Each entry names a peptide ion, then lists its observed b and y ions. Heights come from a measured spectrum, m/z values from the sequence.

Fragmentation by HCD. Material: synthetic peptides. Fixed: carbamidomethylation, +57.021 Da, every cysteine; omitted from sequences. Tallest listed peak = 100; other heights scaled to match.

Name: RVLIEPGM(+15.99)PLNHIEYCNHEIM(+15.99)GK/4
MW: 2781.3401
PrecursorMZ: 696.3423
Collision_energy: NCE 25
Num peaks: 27
147.1128 5 y1
365.6812 7 y6^2+
383.2345 10 b7^2+
456.7522 16 b8^2+
464.2537 6 y4
482.3449 16 b4
516.2308 5 y12^3+
584.2497 9 y9^2+
611.3875 67 b5
624.2906 64 y15^3+
648.7710 8 y10^2+
687.3715 6 b12^2+
705.3130 9 y11^2+
724.6605 59 y18^3+
765.4617 42 b7
773.7051 7 b19^3+
773.8425 15 y12^2+
808.4349 9 b14^2+
811.3998 5 b20^3+
830.8640 24 y13^2+
860.4116 5 b21^3+
879.4188 9 b22^3+
887.4060 8 y14^2+
912.4971 33 b8
935.9324 100 y15^2+
1009.4501 6 y16^2+
1086.4872 8 y18^2+

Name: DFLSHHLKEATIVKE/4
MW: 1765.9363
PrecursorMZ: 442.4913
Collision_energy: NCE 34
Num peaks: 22
148.0604 100 y1
263.1026 34 b2
276.1554 98 y2
295.1814 3 y5^2+
375.2238 64 y3
389.8959 5 y10^3+
435.5822 20 y11^3+
459.2687 19 y8^2+
464.5929 36 y12^3+
488.3079 26 y4
502.2876 52 y13^3+
515.8108 8 y9^2+
551.3104 9 y14^3+
584.3402 30 y10^2+
589.3555 16 y5
640.3251 6 b11^2+
652.8697 10 y11^2+
660.3926 9 y6
696.3857 16 y12^2+
789.4352 8 y7
917.5302 5 y8
1030.6143 4 y9

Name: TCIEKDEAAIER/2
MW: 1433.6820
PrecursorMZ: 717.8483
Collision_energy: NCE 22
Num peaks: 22
175.1190 36 y1
262.0856 94 b2
304.1616 23 y2
375.1697 51 b3
417.2456 9 y3
488.2827 15 y4
504.2122 66 b4
559.3198 35 y5
587.3091 76 y10^2+
632.3073 16 b5
667.3245 35 y11^2+
688.3624 62 y6
747.3342 42 b6
803.3893 100 y7
876.3768 27 b7
931.4843 85 y8
947.4139 12 b8
1018.4510 17 b9
1060.5270 81 y9
1131.5350 18 b10
1173.6110 61 y10
1260.5776 27 b11